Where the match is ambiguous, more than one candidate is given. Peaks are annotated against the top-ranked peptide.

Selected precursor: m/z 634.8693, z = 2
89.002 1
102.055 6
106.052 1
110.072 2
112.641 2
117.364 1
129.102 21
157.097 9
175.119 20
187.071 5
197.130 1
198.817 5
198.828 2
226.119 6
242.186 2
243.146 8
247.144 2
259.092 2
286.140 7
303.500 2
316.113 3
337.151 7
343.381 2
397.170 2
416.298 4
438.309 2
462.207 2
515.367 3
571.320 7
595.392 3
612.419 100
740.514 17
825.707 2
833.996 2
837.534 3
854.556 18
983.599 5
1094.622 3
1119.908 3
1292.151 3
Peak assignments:
175.119 → y1 +R
416.298 → y3 +LK
515.367 → y4 +V
612.419 → y5 +P
740.514 → y6 +K
854.556 → y7 +N
983.599 → y8 +E
157.097 → b2 +VG
286.140 → b3 +E
1094.622 → b10
595.392 → y5-NH3
837.534 → y7-NH3
397.170 → b4-H2O
129.102 → a2
187.071 → internal GE
197.130 → internal PV
242.186 → internal LK
243.146 → internal NK
259.092 → internal EE
316.113 → internal GEE
438.309 → internal KPVL
102.055 → Imm-E
Top candidate: VGEENKPVLKR
Match probability: 0.99
Mods: none
Molecular formula: C55H97N17O17
Mass error: -0.6 ppm
Explained intensity: 82%
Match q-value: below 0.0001
Precursor neutral mass: 1267.724 Da
Residues whose order the peaks leave open: V1-G2, L9-K10

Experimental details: Species of origin: Schistosoma mansoni. The sample: material: esophageal fragment; time: adult, 45 days after mouse infection. enzyme=trypsin.